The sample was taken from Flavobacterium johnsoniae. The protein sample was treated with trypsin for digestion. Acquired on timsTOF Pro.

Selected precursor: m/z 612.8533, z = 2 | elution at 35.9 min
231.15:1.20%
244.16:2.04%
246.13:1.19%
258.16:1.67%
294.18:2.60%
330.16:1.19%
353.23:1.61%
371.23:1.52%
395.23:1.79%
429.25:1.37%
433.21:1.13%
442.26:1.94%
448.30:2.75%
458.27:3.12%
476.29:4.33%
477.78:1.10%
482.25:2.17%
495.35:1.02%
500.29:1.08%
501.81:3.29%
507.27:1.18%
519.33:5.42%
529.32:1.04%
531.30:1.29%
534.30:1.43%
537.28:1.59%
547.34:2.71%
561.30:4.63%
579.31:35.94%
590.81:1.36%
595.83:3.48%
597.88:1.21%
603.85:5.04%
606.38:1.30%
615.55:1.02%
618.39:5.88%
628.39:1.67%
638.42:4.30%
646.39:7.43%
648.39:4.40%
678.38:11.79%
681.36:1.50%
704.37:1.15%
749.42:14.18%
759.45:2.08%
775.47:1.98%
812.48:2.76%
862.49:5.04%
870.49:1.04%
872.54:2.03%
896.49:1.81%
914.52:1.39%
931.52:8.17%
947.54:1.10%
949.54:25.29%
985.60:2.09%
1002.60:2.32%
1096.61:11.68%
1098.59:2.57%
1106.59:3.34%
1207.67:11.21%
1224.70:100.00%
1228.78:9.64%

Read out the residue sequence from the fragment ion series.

In neutral form, the 2+ precursor at m/z 612.8533 has a mass of 1223.692 Da.

y ladder (C-terminus first), start = water + proton (19.018):
y2 294.18: +275.16 = a mass that would fit F + K
y3 395.23: +101.05 = T
y5 579.31: +184.08 = a mass that would fit P + S
y6 678.38: +99.07 = V
y7 749.42: +71.04 = A
y8 862.49: +113.07 = L/I
y9 949.54: +87.05 = S
y10 1096.61: +147.07 = F
From: last y ion; to: whole peptide (MH+); difference: 128.09 = K

The b series is read from the N-terminus and starts from a proton (1.007):
b ion 476.29: +475.28 = residues not identified by this step
b ion 646.39: +170.10 = a mass that would fit A + V, or G + L/I
b ion 931.52: +285.13 = a mass that would fit E + R, or V + W
From the last b ion to the whole peptide (MH+, less water): 275.17 = a mass that would fit F + K

That gives KFSLAV(184.08 Da)T(275.16 Da); these steps do not settle the rest. L is written for L/I.

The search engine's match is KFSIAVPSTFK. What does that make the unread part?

Gap 184.08 -> PS (184.085)
Gap 275.16 -> FK (275.163)
Peptide mass: 1223.691 Da (calculated).

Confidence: secure
Identified fragments: 258.16 b2-H2O+; 294.18 y2+; 371.23 int. SIAV; 395.23 y3+; 458.27 b4-H2O+; 476.29 b4+; 529.32 b5-H2O+; 561.30 y5-H2O+; 579.31 y5+; 603.85 p-H2O++; 618.39 a6+; 628.39 b6-H2O+; 646.39 b6+; 678.38 y6+; 749.42 y7+; 812.48 b8-H2O+; 862.49 y8+; 931.52 b9+; 949.54 y9+; 1096.61 y10+; 1224.70 p+